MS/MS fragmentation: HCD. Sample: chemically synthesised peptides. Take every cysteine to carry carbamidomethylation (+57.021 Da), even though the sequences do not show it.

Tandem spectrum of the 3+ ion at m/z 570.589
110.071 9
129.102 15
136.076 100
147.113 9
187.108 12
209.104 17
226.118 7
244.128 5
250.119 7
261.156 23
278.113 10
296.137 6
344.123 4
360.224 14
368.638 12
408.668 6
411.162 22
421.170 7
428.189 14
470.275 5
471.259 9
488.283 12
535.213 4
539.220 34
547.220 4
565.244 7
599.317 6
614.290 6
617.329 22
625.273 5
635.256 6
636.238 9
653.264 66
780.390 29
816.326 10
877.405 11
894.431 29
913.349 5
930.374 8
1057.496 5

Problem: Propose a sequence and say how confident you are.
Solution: HASDQNYNYEQVNK [99%]

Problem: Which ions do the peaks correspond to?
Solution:
136.076: Y immonium
653.264: b6
539.220: b5
780.390: y6
894.431: y7
261.156: y2
617.329: y5
411.162: b4
209.104: b2
129.102: y1-H2O
360.224: y3
488.283: y4
877.405: y7-NH3
816.326: b7
278.113: NY internal
471.259: y4-NH3
110.071: H immonium
147.113: y1
636.238: b6-NH3
930.374: b8
250.119: NY-CO internal
421.170: YEQ internal
599.317: y5-H2O
408.668: b7++
296.137: b3
635.256: b6-H2O
913.349: b8-NH3
244.128: y2-NH3
625.273: a6
470.275: y4-H2O
1057.496: y8
547.220: b9++
535.213: NYEQ internal

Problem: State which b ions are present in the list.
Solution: b2, b3, b4, b5, b6, b7, b8 and b9.